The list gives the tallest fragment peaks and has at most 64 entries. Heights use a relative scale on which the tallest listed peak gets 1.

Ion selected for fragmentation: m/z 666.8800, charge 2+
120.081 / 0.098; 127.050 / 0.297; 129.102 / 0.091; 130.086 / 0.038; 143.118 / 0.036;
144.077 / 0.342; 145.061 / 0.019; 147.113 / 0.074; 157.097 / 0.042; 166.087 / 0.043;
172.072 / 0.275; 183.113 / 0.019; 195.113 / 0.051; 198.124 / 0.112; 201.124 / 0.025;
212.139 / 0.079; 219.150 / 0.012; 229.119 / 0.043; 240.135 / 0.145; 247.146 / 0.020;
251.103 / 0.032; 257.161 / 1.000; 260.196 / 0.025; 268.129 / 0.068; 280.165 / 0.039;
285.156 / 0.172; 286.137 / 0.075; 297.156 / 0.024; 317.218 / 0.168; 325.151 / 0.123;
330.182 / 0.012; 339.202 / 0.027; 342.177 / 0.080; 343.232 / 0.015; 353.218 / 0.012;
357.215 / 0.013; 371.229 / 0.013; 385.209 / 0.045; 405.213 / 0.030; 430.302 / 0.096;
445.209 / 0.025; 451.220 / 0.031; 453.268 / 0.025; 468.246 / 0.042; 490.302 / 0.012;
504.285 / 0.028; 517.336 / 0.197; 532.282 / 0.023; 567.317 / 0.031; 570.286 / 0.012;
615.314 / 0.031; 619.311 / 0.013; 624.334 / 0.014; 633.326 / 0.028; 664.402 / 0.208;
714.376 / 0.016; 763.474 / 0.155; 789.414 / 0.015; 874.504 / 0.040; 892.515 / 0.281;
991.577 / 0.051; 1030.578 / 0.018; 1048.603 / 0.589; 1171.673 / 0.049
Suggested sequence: (+57.02)-NIGVEVFSLGIK
Estimated probability: 75%
Assignments:
immonium F 120.081
y1-H2O 129.102
y1-NH3 130.086
a1 144.077
y1 147.113
internal-GV 157.097
b1 172.072
internal-SL-H2O 183.113
internal-SL 201.124
internal-VF-CO 219.150
internal-VE 229.119
internal-VF 247.146
a2 257.161
y2 260.196
b2-NH3 268.129
b2 285.156
y3 317.218
b3-NH3 325.151
b3 342.177
internal-SLGI 371.229
internal-GVEV 385.209
internal-FSLG 405.213
y4 430.302
y5 517.336
b5 570.286
y6 664.402
y7 763.474
y8-H2O 874.504
y8 892.515
y9 991.577
y10 1048.603

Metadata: Sample organism: Mus musculus. Experimental condition: strain: C57BL/6; material: knee joint cartilage; health: osteoarthritis (anterior cruciate ligament transection). The digestion used trypsin. Spectrometer: Q Exactive HF.